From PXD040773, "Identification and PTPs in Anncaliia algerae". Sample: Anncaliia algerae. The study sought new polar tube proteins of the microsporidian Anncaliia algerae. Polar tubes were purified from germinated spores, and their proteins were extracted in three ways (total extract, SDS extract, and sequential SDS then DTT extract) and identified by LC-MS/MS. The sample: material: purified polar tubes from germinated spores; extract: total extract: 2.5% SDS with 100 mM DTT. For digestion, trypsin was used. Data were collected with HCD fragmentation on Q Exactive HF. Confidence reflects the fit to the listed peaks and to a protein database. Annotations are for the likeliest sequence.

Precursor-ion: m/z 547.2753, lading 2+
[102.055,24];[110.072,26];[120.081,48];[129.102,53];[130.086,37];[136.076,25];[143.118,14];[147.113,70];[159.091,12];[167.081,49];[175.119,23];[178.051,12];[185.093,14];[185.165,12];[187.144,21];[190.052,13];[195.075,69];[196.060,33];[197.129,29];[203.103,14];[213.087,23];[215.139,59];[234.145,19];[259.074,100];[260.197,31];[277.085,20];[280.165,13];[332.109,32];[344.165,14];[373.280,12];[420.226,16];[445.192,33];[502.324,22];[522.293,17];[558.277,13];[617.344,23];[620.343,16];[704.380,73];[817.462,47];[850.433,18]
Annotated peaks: 147.11 y1; 260.20 y2; 373.28 y3; 502.32 y4; 617.34 y5; 704.38 y6; 817.46 y7; 277.09 b2; 129.10 y1-H2O; 130.09 y1-NH3; 213.09 b2-CH4SO; 259.07 b2-H2O; 102.06 a1; 332.11 int. SDE; 445.19 int. ISDE
Peptide matches:
  EM(+15.99)ISDELLK: 0.99
Modifications: oxidation on M2
Chemical formula: C46H80N10O18S
Precursor error: -1.1 ppm
Explained intensity: 50%
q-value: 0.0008
Organism: Anncaliia algerae